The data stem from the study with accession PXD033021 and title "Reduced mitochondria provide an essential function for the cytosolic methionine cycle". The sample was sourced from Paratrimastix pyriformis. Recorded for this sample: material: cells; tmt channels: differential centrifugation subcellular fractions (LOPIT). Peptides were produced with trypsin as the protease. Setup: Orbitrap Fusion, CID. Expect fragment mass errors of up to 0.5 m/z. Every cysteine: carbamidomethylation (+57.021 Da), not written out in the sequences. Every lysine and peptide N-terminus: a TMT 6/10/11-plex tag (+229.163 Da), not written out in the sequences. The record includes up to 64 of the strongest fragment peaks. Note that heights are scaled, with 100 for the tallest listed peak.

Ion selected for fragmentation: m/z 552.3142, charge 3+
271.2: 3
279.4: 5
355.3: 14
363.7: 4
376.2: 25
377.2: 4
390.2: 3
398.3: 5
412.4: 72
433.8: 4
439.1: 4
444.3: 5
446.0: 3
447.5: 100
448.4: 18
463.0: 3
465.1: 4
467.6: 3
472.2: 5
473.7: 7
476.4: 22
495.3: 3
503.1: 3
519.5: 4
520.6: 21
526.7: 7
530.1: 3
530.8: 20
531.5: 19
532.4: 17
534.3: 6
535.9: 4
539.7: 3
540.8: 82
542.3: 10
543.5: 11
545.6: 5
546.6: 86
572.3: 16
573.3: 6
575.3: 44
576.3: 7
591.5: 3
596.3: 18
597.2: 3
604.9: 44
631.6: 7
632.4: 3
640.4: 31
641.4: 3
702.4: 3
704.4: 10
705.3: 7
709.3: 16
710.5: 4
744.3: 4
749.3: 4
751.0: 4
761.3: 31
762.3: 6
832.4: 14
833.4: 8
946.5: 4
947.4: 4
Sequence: TIQHNAGEQAK, probability 99%
Modified residues: only the fixed ones | Precursor mass error: +0.2 ppm | Intensity explained: 74% | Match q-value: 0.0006 | Source protein: NAD(P) transhydrogenase, mitochondrial (PAPYR_8461, B0F474) | Protein's organism: Paratrimastix pyriformis | Observed mass: 1653.921 Da | Residues the ladder does not order: T1-I2
Explained peaks:
* 447.5 = b6++
* 546.6 = p-H2O+++
* 540.8 = b8++
* 412.4 = b5++
* 604.9 = b9++
* 575.3 = y3+
* 640.4 = b10++
* 761.3 = y5+
* 376.2 = y1+
* 476.4 = b7++
* 596.3 = b9-NH3++ or b9-H2O++
* 572.3 = b3+
* 709.3 = b4+
* 832.4 = y6+
* 355.3 = b4++
* 704.4 = y4+
* 542.3 = y8++
* 833.4 = y6+ isotope
* 473.7 = y7++
* 576.3 = y3+ isotope
* 573.3 = b3+ isotope
* 762.3 = y5+ isotope
* 444.3 = b2+
* 710.5 = b4+ isotope
* 377.2 = y1+ isotope
* 946.5 = y7+